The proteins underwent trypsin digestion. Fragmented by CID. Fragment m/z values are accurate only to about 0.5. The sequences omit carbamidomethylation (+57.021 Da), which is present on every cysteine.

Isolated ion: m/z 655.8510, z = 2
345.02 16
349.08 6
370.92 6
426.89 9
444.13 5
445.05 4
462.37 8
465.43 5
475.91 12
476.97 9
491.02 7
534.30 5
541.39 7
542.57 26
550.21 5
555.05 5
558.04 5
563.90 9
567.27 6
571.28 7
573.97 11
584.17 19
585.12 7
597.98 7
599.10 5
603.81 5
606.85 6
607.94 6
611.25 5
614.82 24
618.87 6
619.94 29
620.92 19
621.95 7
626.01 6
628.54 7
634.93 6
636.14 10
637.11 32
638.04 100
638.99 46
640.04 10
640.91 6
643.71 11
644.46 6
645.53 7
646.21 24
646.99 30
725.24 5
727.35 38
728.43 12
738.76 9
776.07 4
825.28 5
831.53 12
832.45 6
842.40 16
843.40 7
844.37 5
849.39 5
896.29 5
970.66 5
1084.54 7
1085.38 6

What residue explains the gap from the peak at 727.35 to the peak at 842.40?
A gap of 115.05 fits aspartate (D), residue mass 115.03.

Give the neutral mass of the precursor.
1309.687 Da [(m/z − 1.00728) × 2].

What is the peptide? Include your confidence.
IINQDPPALSDK 0.99

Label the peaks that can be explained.
y3 = 349.08, y4-H2O = 444.13, y4 = 462.37, b5-NH3 = 567.27, b5 = 584.17, b5+i = 585.12, precursor-H2O(2+) = 646.99, y7 = 727.35, y7+i = 728.43, y8-NH3 = 825.28, b8-H2O = 831.53, y8 = 842.40, y8+i = 843.40, b8 = 849.39, y10 = 1084.54, y10+i = 1085.38

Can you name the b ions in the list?
b5 and b8.

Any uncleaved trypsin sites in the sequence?
Count: 0.